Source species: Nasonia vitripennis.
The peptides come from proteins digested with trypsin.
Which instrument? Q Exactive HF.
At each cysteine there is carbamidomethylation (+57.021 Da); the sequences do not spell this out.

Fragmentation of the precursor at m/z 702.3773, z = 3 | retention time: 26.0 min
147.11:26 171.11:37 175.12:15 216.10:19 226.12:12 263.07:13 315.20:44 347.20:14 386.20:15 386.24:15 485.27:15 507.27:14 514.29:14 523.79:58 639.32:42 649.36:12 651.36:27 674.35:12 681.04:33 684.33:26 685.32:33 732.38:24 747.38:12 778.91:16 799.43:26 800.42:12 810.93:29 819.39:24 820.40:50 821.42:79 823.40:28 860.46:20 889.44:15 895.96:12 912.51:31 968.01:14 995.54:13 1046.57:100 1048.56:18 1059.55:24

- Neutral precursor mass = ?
  2104.110 Da, i.e. (m/z − 1.00728) × 3.

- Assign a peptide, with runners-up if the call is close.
  VASQVKGEIM(ox)PQGLHQAPAK
Conf.: almost certain

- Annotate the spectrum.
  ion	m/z
y1	147.11
b2	171.11
internal SQ	216.10
internal PQ	226.12
y3	315.20
b4	386.20
y4	386.24
b5	485.27
y5	514.29
y10²⁺	523.79
y6	651.36
precursor-CH4SO³⁺	681.04
b8	799.43
y15²⁺	810.93
b17²⁺	895.96
b9	912.51
y18²⁺	968.01
y10	1046.57
b10	1059.55